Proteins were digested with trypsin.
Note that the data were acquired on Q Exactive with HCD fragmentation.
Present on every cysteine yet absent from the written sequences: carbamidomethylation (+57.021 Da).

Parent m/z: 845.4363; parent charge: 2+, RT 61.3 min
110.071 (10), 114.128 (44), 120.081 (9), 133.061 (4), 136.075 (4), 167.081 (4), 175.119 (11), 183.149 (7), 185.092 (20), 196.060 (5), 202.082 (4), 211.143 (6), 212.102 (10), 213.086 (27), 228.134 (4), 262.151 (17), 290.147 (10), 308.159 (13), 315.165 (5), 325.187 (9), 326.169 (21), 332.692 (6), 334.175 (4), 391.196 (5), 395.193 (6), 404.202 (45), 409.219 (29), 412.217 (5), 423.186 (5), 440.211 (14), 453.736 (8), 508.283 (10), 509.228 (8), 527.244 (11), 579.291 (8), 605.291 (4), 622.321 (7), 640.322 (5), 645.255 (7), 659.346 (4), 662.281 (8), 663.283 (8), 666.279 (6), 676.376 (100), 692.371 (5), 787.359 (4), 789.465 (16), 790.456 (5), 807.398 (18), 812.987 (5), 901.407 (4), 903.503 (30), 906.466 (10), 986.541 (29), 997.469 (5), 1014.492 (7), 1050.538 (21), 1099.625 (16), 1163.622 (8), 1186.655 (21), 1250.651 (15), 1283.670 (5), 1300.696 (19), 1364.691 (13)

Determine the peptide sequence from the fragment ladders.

Precursor m/z 845.4363 at 2+ works out to 1688.858 Da neutral mass.

Here is the y series, read from the C-terminus and starting from water plus a proton (19.018):
y1 175.119: +156.101 = R
y2 262.151: +87.032 = S
y3 409.219: +147.068 = F
y4 508.283: +99.064 = V
y6 676.376: +168.093 = maybe A + P; order not shown
y7 789.465: +113.089 = L/I
y8 903.503: +114.038 = N
y9 1050.538: +147.035 = M(+15.99)
y10 1163.622: +113.084 = L/I
y11 1250.651: +87.029 = S
y12 1364.691: +114.040 = N
From: last y ion; to: whole peptide (MH+); difference: 325.17 = an unassigned stretch

From a start of one proton (1.007), the b ions read from the N-terminal end:
b2 213.086: +212.079 = maybe D + P; order not shown
b3 326.169: +113.083 = L/I
b4 440.211: +114.042 = N
b5 527.244: +87.033 = S
b6 640.322: +113.078 = L/I
b7 787.359: +147.037 = M(+15.99)
b8 901.407: +114.048 = N
b9 1014.492: +113.085 = L/I

Putting the steps together: <gap 212.079>LNSLM(ox)NL<gap 168.093>VFSR. This is not a full sequence. Each L may be isoleucine.

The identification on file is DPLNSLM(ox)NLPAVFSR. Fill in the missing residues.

212.079 = DP (calculated 212.080)
168.093 = PA (calculated 168.090)
The whole peptide comes to 1688.856 Da, against 1688.858 measured.

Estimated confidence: 99%
Labelled peaks: 120.08 is imm. F | 175.12 is y1 | 183.15 is int(PL-CO) | 185.09 is a2 | 202.08 is int(NS) | 211.14 is int(PL) | 213.09 is b2 | 228.13 is int(LN) | 262.15 is y2 | 308.16 is b3-H2O | 315.17 is int(LNS) | 325.19 is int(PLN) | 326.17 is b3 | 334.18 is int(VFS) | 409.22 is y3 | 412.22 is a4 | 423.19 is b4-NH3 | 440.21 is b4 | 508.28 is y4 | 509.23 is b5-H2O | 527.24 is b5 | 622.32 is b6-H2O | 640.32 is b6 | 659.35 is y6-NH3 | 676.38 is y6 | 787.36 is b7 | 789.47 is y7 | 901.41 is b8 | 903.50 is y8 | 986.54 is y9-CH4SO | 997.47 is b9-NH3 | 1014.49 is b9 | 1050.54 is y9 | 1099.63 is y10-CH4SO | 1163.62 is y10 | 1186.66 is y11-CH4SO | 1250.65 is y11 | 1300.70 is y12-CH4SO | 1364.69 is y12